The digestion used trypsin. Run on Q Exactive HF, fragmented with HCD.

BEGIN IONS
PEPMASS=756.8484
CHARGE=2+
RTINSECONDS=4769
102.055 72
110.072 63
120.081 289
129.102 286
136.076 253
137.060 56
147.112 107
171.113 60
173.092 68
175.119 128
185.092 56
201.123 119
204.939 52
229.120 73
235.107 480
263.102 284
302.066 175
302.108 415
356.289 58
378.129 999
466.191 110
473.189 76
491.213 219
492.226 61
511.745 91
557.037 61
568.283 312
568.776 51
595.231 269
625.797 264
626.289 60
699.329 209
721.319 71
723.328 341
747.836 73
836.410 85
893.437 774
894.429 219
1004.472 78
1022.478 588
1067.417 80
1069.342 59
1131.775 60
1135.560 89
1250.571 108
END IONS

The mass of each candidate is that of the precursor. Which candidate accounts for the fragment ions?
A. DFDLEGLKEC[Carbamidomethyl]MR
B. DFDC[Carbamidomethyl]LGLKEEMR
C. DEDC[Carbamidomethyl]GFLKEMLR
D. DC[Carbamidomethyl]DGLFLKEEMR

A. b and y ions matched: 15 for A, 8 for B, 2 for C and 2 for D.

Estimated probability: 0.90
Interpreted peaks: 378.129 = b3 | 893.437 = y7 | 1022.478 = y8 | 235.107 = a2 | 723.328 = y5 | 568.283 = y9++ | 120.081 = immonium F | 263.102 = b2 | 595.231 = y4 | 625.797 = y10++ | 491.213 = b4 | 699.329 = y11++ | 175.119 = y1 | 201.123 = internal-DL-CO | 466.191 = y3 | 511.745 = y8++ | 1135.560 = y9 | 836.410 = y6 | 1004.472 = y8-H2O | 747.836 = p-H2O++ | 229.120 = internal-DL | 102.055 = immonium E | 171.113 = internal-GL